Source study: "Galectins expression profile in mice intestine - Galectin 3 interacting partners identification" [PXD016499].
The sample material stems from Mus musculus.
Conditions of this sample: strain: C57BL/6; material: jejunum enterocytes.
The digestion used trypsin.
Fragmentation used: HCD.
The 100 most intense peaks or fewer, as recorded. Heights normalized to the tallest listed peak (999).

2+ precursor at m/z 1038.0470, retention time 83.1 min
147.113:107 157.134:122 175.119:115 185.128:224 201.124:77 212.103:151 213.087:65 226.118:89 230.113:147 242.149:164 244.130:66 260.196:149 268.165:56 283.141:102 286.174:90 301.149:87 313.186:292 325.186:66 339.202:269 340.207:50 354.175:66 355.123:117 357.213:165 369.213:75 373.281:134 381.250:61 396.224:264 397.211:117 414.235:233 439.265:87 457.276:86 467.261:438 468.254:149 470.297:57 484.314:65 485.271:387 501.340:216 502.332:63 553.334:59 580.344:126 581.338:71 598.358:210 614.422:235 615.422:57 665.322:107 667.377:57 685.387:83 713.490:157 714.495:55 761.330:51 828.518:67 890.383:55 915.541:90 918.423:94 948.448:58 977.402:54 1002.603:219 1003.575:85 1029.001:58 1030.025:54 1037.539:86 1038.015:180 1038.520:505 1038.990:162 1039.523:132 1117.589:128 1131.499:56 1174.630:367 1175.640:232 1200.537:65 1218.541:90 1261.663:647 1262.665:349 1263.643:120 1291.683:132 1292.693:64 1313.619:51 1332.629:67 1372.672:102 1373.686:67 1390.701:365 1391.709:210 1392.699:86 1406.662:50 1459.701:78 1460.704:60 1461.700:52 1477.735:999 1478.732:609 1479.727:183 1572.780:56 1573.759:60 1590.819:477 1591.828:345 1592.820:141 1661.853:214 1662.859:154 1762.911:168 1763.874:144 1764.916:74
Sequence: ALQTALSESGDSSDVLQILK
Assignment confidence: confident, 99%
Molecular formula: C88H151N23O34
Intensity explained: 66%
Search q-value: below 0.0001
Organism: Mus musculus
Precursor neutral mass: 2074.079 Da
Residues whose order the peaks leave open: A1-L2, G10-S12
Identified fragments: 147.11 = y1 | 260.20 = y2 | 373.28 = y3 | 501.34 = y4 | 614.42 = y5 | 713.49 = y6 | 828.52 = y7 | 915.54 = y8 | 1174.63 = y11 | 1261.66 = y12 | 1390.70 = y13 | 1477.74 = y14 | 1590.82 = y15 | 1661.85 = y16 | 1762.91 = y17 | 185.13 = b2 | 313.19 = b3 | 414.24 = b4 | 485.27 = b5 | 598.36 = b6 | 685.39 = b7 | 484.31 = y4-NH3 | 396.22 = b4-H2O | 397.21 = b4-NH3 | 467.26 = b5-H2O | 580.34 = b6-H2O | 667.38 = b7-H2O | 157.13 = a2 | 457.28 = a5 | 201.12 = int LS | 212.10 = int QT-H2O | 230.11 = int QT | 242.15 = int LQ | 268.17 = int TAL-H2O | 283.14 = int QTA-H2O | 286.17 = int TAL | 301.15 = int QTA | 615.42 = y5 13C | 714.50 = y6 13C | 1175.64 = y11 13C | 1262.67 = y12 13C | 1391.71 = y13 13C | 1478.73 = y14 13C | 1479.73 = y14 13C2 | 1591.83 = y15 13C | 1592.82 = y15 13C2 | 1662.86 = y16 13C